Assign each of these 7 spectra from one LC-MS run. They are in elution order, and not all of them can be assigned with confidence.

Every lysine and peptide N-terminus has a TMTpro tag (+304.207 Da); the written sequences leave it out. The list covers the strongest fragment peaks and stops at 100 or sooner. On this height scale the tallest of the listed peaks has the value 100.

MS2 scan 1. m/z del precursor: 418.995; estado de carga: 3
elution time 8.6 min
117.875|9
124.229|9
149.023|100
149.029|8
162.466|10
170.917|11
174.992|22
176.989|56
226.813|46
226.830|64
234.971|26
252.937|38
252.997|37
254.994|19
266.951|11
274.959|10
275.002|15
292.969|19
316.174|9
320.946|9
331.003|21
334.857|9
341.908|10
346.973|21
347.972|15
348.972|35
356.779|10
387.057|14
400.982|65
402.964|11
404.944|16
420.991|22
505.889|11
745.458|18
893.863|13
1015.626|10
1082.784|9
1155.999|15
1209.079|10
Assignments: -
Top candidate: no peptide assigned

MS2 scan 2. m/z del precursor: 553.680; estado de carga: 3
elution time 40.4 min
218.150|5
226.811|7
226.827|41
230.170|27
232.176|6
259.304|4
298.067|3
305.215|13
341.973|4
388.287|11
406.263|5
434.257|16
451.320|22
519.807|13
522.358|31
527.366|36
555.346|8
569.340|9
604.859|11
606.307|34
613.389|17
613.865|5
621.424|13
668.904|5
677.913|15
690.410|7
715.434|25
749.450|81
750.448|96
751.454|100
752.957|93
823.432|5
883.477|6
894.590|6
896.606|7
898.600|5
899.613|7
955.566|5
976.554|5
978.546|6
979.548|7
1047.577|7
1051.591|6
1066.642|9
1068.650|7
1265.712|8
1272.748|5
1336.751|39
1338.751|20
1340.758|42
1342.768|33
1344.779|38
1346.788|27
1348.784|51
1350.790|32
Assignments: 451.320 [y1], 522.358 [y2], 621.424 [y3], 527.366 [y4^2+], 613.389 [y6^2+], 434.257 [b1], 606.307 [b3], 519.807 [b4^2+], 569.340 [b5^2+], 604.859 [b6^2+], 406.263 [a1], 305.215 [intact tag]
Top candidate: EGDKVAK, probability 0.80

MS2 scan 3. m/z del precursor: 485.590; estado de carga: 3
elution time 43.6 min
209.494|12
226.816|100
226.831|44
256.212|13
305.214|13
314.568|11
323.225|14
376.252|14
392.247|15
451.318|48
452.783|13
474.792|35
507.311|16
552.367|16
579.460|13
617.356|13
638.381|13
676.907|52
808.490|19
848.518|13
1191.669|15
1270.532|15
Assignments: -
Top candidate: unknown

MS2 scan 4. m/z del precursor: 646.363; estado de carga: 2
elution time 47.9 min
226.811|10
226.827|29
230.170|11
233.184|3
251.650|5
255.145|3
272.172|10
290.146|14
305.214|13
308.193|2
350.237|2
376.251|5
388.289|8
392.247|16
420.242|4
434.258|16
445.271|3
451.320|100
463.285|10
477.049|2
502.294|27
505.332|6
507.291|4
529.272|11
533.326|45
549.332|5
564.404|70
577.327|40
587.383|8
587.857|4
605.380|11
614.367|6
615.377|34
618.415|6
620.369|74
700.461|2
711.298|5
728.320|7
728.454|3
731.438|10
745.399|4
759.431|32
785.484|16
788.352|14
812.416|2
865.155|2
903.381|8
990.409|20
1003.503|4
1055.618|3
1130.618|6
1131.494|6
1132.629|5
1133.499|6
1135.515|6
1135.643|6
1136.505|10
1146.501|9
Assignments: -
Top candidate: no reliable match

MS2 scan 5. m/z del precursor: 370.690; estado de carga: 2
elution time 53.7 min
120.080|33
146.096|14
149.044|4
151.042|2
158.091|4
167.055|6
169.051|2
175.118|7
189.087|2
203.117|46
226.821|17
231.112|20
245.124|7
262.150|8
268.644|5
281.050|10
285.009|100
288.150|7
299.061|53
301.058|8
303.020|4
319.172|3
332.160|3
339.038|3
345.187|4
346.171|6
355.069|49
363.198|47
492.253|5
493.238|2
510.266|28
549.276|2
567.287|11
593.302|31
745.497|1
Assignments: -
Top candidate: no reliable match

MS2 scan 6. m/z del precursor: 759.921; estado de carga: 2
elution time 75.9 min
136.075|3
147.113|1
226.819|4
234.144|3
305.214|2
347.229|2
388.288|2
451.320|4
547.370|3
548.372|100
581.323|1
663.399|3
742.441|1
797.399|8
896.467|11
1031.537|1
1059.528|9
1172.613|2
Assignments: -
Top candidate: not identified

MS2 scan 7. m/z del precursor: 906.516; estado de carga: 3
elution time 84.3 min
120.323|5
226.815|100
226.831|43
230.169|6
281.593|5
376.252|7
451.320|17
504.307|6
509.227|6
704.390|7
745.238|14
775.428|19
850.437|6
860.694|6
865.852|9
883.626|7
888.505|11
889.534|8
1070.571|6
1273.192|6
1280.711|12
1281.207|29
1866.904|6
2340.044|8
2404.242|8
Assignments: -
Top candidate: not identified

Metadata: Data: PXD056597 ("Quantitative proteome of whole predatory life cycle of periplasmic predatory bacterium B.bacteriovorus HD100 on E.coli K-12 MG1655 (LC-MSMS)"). Origin (species): Bdellovibrio bacteriovorus HD100. Recorded for this sample: strain: HD100 and K-12 MG1655; material: cell pellet; genotype: wild type; medium: Ca/HEPES buffer. Digestion protease: trypsin. Acquired on Orbitrap Fusion Lumos.